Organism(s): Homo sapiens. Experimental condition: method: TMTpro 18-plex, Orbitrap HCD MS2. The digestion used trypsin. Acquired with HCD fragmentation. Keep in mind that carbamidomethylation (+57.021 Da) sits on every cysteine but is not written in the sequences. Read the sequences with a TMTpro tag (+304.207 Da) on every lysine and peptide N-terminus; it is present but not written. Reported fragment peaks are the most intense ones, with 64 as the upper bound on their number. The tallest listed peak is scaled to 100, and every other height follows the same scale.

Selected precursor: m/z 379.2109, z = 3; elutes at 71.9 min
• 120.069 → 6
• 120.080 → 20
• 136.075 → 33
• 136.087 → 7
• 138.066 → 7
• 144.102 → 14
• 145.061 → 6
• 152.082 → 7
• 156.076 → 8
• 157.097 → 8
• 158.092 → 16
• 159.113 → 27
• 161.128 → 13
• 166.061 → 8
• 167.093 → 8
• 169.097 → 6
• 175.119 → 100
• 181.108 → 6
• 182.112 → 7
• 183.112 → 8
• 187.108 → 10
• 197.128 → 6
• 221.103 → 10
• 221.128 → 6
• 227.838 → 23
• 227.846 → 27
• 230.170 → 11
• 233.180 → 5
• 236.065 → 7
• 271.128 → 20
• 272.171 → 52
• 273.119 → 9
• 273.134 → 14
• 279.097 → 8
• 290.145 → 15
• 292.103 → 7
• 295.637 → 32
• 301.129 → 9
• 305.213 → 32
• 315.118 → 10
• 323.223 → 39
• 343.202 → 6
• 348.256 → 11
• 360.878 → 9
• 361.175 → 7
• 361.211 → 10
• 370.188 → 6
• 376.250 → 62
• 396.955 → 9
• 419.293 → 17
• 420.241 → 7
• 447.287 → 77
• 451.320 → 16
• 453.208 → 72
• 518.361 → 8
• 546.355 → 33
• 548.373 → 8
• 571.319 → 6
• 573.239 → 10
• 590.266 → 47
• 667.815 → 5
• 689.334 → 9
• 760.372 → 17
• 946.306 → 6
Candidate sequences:
1) AAVHYDR: near certain
Modified residues: only the fixed ones; Precursor mass error: +0.2 ppm; Explained intensity: 56%; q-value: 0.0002; Organism: Homo sapiens; Precursor neutral mass: 1134.611 Da; Order not fixed by the main ion series: none
Fragment matches: [(136.075, "imm(Y)"), (158.092, "y1-NH3+"), (175.119, "y1+"), (273.119, "y2-NH3+"), (273.134, "internal-HY-CO"), (279.097, "internal-YD"), (290.145, "y2+"), (295.637, "y4++"), (301.129, "internal-HY"), (305.213, "tag ion"), (348.256, "a1+"), (376.250, "b1+"), (419.293, "a2+"), (447.287, "b2+"), (453.208, "y3+"), (518.361, "a3+"), (546.355, "b3+"), (573.239, "y4-NH3+"), (590.266, "y4+"), (689.334, "y5+"), (760.372, "y6+")]